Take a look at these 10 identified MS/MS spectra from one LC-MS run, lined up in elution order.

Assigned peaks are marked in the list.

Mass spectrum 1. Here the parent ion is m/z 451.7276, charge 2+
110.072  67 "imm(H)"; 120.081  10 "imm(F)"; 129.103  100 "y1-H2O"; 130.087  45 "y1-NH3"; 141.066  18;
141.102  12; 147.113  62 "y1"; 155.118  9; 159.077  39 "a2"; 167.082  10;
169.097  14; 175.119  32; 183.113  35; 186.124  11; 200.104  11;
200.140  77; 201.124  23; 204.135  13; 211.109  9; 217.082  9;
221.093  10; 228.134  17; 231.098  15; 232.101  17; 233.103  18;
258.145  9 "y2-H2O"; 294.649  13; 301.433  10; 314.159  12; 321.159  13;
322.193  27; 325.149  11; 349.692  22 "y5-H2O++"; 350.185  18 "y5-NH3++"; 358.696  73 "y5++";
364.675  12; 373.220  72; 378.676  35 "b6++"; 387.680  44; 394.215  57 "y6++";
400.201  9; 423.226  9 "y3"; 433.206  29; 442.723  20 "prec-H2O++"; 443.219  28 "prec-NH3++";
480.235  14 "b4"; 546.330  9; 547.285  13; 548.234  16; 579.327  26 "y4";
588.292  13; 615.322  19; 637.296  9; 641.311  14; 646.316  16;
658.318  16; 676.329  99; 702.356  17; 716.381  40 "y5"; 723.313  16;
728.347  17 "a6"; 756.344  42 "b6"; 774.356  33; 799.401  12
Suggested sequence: DAHRFEK
Certainty: high
Not ruled out: none
Formula: C39H59N13O12; Monoisotopic mass: 901.4406 Da

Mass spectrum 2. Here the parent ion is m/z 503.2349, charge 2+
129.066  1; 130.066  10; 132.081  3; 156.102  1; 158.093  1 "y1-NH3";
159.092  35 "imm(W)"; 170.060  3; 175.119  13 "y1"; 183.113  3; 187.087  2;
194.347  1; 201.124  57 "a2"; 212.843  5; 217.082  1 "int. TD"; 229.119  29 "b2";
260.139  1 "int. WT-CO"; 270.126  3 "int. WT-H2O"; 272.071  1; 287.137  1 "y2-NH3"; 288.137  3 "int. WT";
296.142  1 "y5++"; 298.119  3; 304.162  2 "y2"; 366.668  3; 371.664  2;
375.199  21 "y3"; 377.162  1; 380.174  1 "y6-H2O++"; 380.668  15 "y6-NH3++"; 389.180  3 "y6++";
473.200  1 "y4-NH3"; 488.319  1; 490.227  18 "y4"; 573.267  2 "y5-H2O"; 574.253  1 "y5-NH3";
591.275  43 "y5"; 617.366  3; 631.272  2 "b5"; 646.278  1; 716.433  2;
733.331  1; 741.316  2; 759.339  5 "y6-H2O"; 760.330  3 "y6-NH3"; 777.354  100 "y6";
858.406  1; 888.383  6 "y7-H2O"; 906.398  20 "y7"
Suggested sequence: VEWTDAER
Certainty: high
Not ruled out: none
Formula: C43H64N12O16; Monoisotopic mass: 1004.4563 Da

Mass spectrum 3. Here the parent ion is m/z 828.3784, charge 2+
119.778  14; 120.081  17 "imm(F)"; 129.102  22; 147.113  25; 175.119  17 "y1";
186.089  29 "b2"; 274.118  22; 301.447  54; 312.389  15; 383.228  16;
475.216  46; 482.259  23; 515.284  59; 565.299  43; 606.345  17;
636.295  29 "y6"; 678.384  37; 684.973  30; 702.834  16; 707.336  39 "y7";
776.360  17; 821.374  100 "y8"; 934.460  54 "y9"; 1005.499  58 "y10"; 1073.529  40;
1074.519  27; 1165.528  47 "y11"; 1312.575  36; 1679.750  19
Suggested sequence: GQGTFC[+57.0215]AINASSDATR
Certainty: high
Not ruled out: none
Formula: C66H106N22O26S; Monoisotopic mass: 1654.7369 Da

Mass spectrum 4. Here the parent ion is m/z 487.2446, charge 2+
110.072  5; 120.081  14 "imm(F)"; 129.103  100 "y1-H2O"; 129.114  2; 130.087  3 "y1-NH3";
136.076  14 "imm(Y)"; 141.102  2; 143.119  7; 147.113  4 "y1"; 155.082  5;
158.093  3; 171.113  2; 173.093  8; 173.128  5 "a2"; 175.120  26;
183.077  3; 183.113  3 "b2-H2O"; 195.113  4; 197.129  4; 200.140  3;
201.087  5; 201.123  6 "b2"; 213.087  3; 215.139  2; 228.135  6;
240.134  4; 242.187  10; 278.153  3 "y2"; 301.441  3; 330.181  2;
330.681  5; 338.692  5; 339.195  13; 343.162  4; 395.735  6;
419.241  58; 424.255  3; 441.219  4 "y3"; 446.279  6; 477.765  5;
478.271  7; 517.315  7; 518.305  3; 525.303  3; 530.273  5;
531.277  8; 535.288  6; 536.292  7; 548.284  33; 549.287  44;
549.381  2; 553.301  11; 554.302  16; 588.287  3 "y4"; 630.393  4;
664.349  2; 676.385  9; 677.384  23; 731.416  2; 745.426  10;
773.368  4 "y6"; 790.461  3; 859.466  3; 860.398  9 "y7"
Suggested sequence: LSNAFYMK
Certainty: fairly high
Not ruled out: none
Formula: C45H68N10O12S; Monoisotopic mass: 972.4739 Da

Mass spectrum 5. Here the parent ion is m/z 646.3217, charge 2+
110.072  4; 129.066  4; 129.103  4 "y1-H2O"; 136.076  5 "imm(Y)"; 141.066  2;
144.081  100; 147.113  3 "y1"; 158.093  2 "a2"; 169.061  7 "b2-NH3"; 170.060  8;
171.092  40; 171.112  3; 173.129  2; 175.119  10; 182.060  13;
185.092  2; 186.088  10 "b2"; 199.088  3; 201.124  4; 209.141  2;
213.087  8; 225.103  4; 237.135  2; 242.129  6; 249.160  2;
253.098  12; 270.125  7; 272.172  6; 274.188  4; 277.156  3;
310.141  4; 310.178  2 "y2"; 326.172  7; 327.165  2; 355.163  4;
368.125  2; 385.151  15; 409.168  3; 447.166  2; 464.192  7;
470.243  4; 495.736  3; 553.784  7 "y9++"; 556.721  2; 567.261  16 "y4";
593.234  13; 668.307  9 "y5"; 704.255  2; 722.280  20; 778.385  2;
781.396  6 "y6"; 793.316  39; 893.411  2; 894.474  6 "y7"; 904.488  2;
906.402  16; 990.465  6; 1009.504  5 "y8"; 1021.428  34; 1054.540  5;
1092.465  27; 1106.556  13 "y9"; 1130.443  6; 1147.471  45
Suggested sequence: GQPDLLTPC[+57.0215]YK
Certainty: fairly high
Not ruled out: none
Formula: C57H90N14O18S; Monoisotopic mass: 1290.6278 Da

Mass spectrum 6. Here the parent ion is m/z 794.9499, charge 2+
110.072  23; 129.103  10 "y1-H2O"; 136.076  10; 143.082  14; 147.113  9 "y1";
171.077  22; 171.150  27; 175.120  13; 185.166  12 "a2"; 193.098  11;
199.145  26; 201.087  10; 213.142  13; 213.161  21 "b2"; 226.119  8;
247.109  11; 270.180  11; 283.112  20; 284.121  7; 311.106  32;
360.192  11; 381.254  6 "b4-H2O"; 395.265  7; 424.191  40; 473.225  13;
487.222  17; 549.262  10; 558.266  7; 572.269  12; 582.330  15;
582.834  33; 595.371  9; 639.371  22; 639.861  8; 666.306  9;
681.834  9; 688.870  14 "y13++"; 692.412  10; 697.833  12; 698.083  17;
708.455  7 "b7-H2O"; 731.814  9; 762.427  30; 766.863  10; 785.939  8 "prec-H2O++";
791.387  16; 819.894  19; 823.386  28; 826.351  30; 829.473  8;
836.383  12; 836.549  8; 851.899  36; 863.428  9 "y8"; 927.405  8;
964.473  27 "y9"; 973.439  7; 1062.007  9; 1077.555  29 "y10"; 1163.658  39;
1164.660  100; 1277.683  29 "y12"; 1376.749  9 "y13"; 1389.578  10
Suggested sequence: VLVSLLTAGRDESTK
Certainty: fairly high
Not ruled out: none
Formula: C68H121N19O24; Monoisotopic mass: 1587.8832 Da
Further peaks fit a co-eluting peptide: M[+15.9949]YLPDDKLGLHLR, charge 2, m/z 793.92; its peaks: y1 175.12, b2 311.11, b3 424.19, y5 595.37, y7 836.55, y10 1163.66

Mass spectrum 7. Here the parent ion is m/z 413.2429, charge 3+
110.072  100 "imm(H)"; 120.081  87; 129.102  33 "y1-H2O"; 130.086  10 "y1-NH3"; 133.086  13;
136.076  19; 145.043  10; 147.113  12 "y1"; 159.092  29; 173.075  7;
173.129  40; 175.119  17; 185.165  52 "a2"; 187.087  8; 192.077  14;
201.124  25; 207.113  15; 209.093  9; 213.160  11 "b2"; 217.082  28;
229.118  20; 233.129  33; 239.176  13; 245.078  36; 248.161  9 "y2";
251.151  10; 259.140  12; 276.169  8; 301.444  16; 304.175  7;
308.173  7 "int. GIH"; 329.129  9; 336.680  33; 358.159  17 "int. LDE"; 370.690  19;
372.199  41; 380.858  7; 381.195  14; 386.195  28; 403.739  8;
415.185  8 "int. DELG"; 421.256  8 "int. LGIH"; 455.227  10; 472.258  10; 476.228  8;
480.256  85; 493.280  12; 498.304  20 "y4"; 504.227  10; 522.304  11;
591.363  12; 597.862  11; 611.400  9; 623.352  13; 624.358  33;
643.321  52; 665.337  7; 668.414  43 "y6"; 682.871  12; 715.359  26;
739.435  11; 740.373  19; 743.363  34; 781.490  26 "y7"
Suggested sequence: VLDELGIHLTK
Certainty: high
Not ruled out: none
Formula: C56H96N14O17; Monoisotopic mass: 1236.7078 Da

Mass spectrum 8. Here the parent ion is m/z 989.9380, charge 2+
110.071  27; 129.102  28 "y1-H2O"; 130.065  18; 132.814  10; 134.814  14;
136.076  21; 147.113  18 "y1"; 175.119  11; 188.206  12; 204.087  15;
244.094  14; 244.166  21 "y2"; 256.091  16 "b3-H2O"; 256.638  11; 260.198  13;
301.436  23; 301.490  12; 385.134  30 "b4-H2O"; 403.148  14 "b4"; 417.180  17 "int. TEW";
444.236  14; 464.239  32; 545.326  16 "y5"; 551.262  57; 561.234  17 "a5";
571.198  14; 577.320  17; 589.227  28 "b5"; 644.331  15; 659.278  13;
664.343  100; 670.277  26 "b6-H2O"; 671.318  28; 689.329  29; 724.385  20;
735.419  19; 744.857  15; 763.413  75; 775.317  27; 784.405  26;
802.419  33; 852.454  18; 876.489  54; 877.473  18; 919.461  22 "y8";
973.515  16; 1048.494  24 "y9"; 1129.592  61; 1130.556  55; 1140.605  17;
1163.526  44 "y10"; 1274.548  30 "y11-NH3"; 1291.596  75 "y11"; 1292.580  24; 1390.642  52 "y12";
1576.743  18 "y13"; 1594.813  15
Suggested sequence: GDTEWVQDEC[+57.0215]VDLSTPK
Certainty: high
Not ruled out: none
Formula: C83H127N21O33S; Monoisotopic mass: 1977.8626 Da

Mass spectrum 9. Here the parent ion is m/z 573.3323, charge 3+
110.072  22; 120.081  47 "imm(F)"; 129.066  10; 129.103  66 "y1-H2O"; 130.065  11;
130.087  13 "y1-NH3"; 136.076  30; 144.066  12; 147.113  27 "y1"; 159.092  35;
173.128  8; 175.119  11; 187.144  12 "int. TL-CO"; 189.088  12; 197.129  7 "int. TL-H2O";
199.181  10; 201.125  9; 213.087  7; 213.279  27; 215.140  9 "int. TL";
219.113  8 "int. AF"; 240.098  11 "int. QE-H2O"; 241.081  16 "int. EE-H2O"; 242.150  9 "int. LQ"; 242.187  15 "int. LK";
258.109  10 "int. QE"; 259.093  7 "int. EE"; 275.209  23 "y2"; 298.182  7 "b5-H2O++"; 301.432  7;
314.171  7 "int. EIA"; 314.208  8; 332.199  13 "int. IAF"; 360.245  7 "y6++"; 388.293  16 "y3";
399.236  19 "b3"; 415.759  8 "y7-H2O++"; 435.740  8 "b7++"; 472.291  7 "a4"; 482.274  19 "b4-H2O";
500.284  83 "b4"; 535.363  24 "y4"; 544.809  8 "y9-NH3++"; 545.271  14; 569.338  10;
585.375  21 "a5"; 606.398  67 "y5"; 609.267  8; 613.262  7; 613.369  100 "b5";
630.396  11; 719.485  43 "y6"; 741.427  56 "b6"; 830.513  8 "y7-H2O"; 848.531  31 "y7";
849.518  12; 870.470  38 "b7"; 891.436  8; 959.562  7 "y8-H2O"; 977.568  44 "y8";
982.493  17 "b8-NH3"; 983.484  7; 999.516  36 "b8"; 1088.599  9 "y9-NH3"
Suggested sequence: RIETLQEEIAFLKK
Certainty: high
Not ruled out: none
Formula: C78H132N20O23; Monoisotopic mass: 1716.9774 Da

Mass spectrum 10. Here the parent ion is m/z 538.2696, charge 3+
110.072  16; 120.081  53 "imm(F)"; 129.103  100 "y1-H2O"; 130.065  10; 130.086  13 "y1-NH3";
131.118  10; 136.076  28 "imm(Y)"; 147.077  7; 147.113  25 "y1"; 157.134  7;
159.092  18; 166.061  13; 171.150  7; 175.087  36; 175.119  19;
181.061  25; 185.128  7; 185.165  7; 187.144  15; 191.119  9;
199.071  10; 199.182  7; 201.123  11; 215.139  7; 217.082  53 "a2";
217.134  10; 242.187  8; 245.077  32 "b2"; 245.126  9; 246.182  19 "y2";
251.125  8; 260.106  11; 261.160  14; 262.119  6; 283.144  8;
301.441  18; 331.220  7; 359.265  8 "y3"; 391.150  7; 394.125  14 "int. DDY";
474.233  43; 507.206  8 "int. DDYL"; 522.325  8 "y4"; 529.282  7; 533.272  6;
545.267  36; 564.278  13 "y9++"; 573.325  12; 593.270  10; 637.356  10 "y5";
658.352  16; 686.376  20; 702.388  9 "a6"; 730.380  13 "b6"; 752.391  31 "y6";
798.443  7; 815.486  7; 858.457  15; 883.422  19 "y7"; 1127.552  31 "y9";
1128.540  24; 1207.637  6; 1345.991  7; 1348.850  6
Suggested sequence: DELKPFMDDYLVK
Certainty: high
Not ruled out: none
Formula: C74H113N15O23S; Monoisotopic mass: 1611.7854 Da

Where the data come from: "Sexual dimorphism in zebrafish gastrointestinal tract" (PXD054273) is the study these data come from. This sample is of Danio rerio origin. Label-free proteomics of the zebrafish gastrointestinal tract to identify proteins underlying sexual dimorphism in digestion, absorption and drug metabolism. The proteins were cleaved with trypsin. Recorded with HCD fragmentation (instrument: Q Exactive HF).